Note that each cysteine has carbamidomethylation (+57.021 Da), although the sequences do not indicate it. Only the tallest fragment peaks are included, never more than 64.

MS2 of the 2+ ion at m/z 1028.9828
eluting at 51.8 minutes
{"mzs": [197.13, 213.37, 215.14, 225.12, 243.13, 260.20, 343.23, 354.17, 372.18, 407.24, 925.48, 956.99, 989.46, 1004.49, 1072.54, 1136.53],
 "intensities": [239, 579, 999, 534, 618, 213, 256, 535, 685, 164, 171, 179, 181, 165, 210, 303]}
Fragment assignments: y2+ +LK at 260.20 | y3+ +M[+15.9949] at 407.24 | b2+ +EI at 243.13 | b3+ +E at 372.18 | b8+ at 1004.49 | y3-CH4SO+ at 343.23 | b2-H2O+ at 225.12 | b3-H2O+ at 354.17 | a2+ at 215.14
Possible peptides:
  EIELEDKFENM[+15.9949]GAQM[+15.9949]LK (prob. 0.90)
PTMs: oxidation on M11 and oxidation on M15 | Molecular formula: C87H141N21O32S2 | Error: +0.9 ppm | Share of listed intensity explained: 69% | Bonds covered: 5 of 16 | Neutral mass: 2055.951 Da | Residues whose order the peaks leave open: E1-I2, L4-F8, E9-Q14, L16-K17

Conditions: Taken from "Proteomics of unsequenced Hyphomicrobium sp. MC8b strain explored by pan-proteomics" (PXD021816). The biological source of the sample is Hyphomicrobium sp. MC8b. Experimental condition: strain: MC8b; material: cells; medium: mineral minimal medium; time: exponential phase; genome: PRJEB40967. The peptides result from digestion with trypsin. For these measurements the instrument was Q Exactive HF.